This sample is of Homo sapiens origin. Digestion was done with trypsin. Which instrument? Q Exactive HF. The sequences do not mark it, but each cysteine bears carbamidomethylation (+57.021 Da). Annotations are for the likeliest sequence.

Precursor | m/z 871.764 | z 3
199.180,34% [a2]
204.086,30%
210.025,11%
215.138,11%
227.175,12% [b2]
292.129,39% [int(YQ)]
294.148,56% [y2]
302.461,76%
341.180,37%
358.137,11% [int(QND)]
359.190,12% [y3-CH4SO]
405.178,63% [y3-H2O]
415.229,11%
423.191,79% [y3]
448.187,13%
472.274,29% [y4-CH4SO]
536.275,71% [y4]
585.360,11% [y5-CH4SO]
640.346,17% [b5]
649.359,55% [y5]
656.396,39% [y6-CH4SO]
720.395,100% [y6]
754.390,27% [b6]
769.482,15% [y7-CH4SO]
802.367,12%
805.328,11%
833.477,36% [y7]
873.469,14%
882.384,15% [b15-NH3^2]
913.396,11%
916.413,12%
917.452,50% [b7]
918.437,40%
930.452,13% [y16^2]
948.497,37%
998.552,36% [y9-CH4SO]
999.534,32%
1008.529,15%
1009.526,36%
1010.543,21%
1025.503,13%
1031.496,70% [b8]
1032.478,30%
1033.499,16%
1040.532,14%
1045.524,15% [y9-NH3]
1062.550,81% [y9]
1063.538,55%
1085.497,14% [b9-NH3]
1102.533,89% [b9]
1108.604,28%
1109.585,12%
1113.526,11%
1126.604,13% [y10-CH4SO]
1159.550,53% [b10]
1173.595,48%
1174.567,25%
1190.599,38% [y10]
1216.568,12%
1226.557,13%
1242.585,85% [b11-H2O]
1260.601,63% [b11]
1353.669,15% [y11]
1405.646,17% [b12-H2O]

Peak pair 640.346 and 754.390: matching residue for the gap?
The spacing of 114.044 matches asparagine (N), whose residue mass is 114.043.

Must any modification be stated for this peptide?
Yes. Mods: oxidation on M21.

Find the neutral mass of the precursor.
2612.270 Da [(m/z − 1.00728) × 3].

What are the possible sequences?
IIFHENYNAGTYQNDIALIEM(ox)K - 99%

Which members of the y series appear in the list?
y2, y3, y4, y5, y6, y7, y9, y10, y11 and y16.